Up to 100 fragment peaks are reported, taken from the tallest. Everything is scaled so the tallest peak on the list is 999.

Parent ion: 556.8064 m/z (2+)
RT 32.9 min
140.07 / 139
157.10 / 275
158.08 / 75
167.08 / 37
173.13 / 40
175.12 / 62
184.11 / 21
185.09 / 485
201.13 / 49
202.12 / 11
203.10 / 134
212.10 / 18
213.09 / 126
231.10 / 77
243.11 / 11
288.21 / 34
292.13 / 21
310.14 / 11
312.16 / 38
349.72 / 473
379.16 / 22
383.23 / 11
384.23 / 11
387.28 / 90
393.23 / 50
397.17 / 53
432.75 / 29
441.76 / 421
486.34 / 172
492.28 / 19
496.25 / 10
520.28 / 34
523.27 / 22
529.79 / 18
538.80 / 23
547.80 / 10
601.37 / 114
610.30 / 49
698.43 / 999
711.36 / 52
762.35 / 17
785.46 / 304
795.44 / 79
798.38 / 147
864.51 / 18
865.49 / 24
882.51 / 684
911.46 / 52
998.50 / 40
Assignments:
y1 +R	175.12
y2 +L	288.21
y3 +V	387.28
y4 +V	486.34
y5 +D	601.37
y6 +P	698.43
y6++	349.72
y7 +S	785.46
y7++	393.23
y8 +P	882.51
y8++	441.76
y9++ +T	492.28
b2 +Q[Deamidated]T	231.10
y7-H2O++	384.23
y8-H2O	864.51
y8-NH3	865.49
y8-H2O++	432.75
b2-H2O	213.09
b3-H2O	310.14
b4-H2O	397.17
a2	203.10
precursor-H2O++	547.80
internal-PS-CO	157.10
internal-PS-H2O	167.08
internal-PS	185.09
internal-PDV	312.16
internal-PSPDV	496.25
Putative peptide: Q[Deamidated]TPSPDVVLR
Assignment confidence: 99%
PTMs: deamidation on Q1; Calculated monoisotopic mass: 1111.5873 Da; Explained intensity: 83%; Backbone bonds with an ion: 9 of 9; Neutral mass: 1111.598 Da; Stretches of unproven order: none

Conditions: Sample from Homo sapiens. Digestion of the proteins employed trypsin. Note that fragmentation was by HCD.